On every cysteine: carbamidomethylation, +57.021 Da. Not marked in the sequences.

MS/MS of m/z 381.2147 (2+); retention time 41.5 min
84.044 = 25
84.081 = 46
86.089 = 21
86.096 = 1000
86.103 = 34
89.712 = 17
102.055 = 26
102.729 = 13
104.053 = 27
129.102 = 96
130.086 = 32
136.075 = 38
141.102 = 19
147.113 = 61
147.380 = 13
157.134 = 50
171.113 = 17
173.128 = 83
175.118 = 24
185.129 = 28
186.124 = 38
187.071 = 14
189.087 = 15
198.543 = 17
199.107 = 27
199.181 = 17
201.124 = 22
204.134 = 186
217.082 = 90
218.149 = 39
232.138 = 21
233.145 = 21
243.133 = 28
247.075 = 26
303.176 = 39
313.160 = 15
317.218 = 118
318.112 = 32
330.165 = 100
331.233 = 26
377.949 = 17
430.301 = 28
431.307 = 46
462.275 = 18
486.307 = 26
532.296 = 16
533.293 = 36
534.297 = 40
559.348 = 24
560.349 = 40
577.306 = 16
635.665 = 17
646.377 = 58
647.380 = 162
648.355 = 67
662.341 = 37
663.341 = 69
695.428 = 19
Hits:
  IADMLAK, probability 95%
Molecular formula: C33H60N8O10S
Calculated mass: 760.4153 Da
Error: -0.6 ppm
Share of listed intensity explained: 45%
Bond coverage: 5 of 6
Taxon: Cupriavidus metallidurans
Neutral mass: 760.415 Da
Stretches of unproven order: I1-A2
Interpreted peaks: imm K-NH3 at 84.081; imm L/I at 86.096; imm M at 104.053; y1-H2O at 129.102; y1-NH3 at 130.086; y1 at 147.113; a2 at 157.134; b2 at 185.129; y2-NH3 at 201.124; y2 at 218.149; int. ADM at 318.112; y3 at 331.233; y4 at 462.275; y5 at 577.306

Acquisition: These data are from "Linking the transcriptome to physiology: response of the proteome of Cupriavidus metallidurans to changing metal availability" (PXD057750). The origin of the sample is Cupriavidus metallidurans CH34. Cupriavidus metallidurans CH34 and its plasmid-free derivative AE104 were challenged with a toxic metal mix or starved of metals with EDTA and compared with untreated controls. Label-free bottom-up proteomics measured the proteome changes after 3 hours (1.5 cell duplications), in soluble and membrane fractions. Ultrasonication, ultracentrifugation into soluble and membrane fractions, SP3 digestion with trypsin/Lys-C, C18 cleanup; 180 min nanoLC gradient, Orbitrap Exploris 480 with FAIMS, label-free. Digested with trypsin. Which instrument and fragmentation? Orbitrap Exploris 480 and HCD.